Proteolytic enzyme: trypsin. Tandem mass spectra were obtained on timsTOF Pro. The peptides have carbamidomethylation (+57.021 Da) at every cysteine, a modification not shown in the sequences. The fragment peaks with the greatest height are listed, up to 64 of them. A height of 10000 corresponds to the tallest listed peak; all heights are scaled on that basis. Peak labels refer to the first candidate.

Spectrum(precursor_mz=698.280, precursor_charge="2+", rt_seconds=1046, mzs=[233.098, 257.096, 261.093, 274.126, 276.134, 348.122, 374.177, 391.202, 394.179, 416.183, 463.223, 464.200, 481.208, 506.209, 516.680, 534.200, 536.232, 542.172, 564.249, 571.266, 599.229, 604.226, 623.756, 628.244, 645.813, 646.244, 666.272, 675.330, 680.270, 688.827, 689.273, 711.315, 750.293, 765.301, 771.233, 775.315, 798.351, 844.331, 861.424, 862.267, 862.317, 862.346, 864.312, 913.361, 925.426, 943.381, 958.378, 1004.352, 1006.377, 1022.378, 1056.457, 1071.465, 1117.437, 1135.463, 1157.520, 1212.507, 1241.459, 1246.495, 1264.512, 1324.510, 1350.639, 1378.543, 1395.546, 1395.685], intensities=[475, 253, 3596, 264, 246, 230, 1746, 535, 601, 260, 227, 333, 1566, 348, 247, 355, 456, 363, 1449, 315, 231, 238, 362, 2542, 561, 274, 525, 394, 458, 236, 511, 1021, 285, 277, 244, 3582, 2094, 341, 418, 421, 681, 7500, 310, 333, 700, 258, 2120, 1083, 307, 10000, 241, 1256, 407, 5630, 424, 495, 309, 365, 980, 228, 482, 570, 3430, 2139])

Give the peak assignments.
394.179 → y3 +CSK
481.208 → y4 +S
628.244 → y5 +M(ox)
775.315 → y6 +F
862.346 → y7 +S
1022.378 → y8 +C
1135.463 → y9 +L
1264.512 → y10 +E
261.093 → b2 +ME
374.177 → b3 +L
534.200 → b4 +C
564.249 → y5-CH4SO
711.315 → y6-CH4SO
798.351 → y7-CH4SO
844.331 → y7-H2O
958.378 → y8-CH4SO
1004.352 → y8-H2O
1071.465 → y9-CH4SO
1117.437 → y9-H2O
1246.495 → y10-H2O
623.756 → y10-H2O 2+
750.293 → b6-H2O
233.098 → a2
506.209 → a4
689.273 → p-H2O 2+
1395.546 → p
274.126 → LC internal
542.172 → CSFM(ox) internal

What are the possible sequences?
1. MELCSFM(ox)SCSK - 0.99

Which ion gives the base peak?
The signal at m/z 1022.378 is annotated y8: the last 8 residues (CSFMSCSK), charge 1+.

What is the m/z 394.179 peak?
For m/z 394.179, the assignment is y3: the last 3 residues (CSK), charge 1+.

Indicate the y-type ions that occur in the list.
y3, y4, y5, y6, y7, y8, y9 and y10.